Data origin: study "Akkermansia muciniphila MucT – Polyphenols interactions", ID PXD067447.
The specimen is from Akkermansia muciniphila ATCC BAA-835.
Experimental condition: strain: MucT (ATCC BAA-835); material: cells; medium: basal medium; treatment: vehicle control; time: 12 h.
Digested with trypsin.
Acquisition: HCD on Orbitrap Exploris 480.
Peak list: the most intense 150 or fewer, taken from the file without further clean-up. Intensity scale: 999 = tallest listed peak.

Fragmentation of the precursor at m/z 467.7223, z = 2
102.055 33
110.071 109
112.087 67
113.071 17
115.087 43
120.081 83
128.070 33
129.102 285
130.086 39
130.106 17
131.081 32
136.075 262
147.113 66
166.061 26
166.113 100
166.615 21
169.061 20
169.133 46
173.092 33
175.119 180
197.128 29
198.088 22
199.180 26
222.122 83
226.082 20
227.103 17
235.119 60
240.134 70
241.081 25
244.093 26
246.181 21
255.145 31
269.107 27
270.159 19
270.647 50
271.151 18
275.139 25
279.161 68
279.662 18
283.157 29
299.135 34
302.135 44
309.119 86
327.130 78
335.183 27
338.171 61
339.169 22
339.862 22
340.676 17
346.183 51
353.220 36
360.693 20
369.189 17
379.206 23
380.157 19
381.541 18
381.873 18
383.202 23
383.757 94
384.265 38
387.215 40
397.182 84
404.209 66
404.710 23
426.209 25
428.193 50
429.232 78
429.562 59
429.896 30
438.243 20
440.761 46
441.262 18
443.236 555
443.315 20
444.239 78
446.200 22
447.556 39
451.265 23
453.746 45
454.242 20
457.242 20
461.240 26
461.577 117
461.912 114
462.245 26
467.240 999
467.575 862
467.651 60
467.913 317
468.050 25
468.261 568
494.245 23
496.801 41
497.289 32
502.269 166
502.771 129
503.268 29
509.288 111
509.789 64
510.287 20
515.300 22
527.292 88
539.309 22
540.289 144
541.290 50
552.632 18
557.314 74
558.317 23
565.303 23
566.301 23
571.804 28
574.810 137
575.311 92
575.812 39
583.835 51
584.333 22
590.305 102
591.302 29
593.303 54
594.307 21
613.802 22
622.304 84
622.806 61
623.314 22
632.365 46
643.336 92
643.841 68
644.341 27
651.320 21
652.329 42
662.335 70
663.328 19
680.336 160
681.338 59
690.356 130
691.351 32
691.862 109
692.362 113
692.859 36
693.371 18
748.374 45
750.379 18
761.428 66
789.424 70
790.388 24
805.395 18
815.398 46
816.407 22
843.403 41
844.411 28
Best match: EGGTFPGGGR
Confidence in the match: 99%
Modified residues: none; Theoretical neutral mass: 933.4304 Da; Precursor mass error: -0.4 ppm; Bond coverage: 7 of 9; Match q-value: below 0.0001; From protein: Outer membrane autotransporter barrel domain protein (Amuc_0584, B2UPE4); Precursor neutral mass: 933.430 Da; Residues the ladder does not order: none
Labelled peaks:
102.06	a1
112.09	imm(R-NH3)
120.08	imm(F)
169.06	b2-H2O
175.12	y1
222.12	y5 2+
226.08	b3-H2O
244.09	b3
271.15	y3-H2O
327.13	b4-H2O
346.18	y4
426.21	y5-NH3
443.24	y5
444.24	y5 isotope
590.31	y6
691.35	y7
748.37	y8
805.40	y9